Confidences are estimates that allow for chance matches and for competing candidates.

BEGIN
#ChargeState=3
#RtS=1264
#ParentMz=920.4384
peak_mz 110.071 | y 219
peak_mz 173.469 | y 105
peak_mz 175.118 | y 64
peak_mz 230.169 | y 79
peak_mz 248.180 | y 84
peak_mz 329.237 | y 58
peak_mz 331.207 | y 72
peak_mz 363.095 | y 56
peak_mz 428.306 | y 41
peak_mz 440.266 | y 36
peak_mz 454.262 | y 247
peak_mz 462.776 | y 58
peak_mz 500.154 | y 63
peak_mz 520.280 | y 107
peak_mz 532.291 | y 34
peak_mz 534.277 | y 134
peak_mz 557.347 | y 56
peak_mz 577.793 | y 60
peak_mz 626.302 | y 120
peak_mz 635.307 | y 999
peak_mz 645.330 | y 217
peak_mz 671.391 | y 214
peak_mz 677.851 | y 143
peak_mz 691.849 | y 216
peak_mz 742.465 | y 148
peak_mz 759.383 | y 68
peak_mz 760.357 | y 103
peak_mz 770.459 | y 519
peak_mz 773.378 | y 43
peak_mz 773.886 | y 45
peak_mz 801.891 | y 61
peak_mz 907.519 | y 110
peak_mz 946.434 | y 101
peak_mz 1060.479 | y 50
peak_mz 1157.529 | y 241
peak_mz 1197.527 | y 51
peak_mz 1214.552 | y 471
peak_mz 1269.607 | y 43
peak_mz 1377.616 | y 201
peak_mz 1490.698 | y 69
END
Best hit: (+229.16)-VVEGGVHC(+57.02)SDLYGPNWDANEGVR
Confidence: 0.99
Modified residues: a TMT 6/10/11-plex tag on the N-terminus and carbamidomethylation on C8 | Calculated mass: 2758.2972 Da | Error: -1.4 ppm | Backbone bonds with an ion: 18 of 22 | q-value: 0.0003 | Species: Chaetomium thermophilum | Order not fixed by the main ion series: A18-E20, G21-V22
Marked peaks: {"110.071": "H immonium", "175.118": "y1", "230.169": "intact tag", "329.237": "b1", "331.207": "y3", "363.095": "C(+57.02)SD internal", "428.306": "b2", "454.262": "b7++", "500.154": "HC(+57.02)SD internal", "534.277": "b8++", "557.347": "b3", "577.793": "b9++", "626.302": "b10-H2O++", "635.307": "b10++", "645.330": "y6", "671.391": "b5", "691.849": "b11++", "742.465": "a6", "760.357": "y7", "770.459": "b6", "773.378": "b12++", "773.886": "b12++ isotope", "801.891": "b13++", "907.519": "b7", "946.434": "y8", "1060.479": "y9", "1157.529": "y10", "1197.527": "y11-NH3", "1214.552": "y11", "1269.607": "b10", "1377.616": "y12", "1490.698": "y13"}

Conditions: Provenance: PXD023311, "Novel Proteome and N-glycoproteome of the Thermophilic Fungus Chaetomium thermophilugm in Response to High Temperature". The sample originates from Thermochaetoides thermophila. Recorded for this sample: strain: CGMCC 3.17990; material: mycelium; medium: CCM medium; time: 3 days growth; temperature: 30, 50 and 55 °C mixed in one TMT set; fraction: 8. Protease: trypsin. The fragmentation method was HCD, and the measurements were made on Q Exactive Plus.